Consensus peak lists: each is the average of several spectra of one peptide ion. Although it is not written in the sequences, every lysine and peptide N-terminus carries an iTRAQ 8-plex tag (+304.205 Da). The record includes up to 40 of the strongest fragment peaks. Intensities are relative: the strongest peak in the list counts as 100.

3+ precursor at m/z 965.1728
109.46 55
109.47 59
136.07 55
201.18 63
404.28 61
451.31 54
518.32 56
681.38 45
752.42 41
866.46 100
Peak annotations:
mz,ion
136.07,Y immonium
404.28,b1
451.31,y1
518.32,b2
681.38,b3
752.42,b4
866.46,b5
Ranking:
1) VNYANISTNNYALDEVEEVK (90%)
Explained intensity: 70%

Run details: Sample from Arabidopsis thaliana. Fragmented by HCD.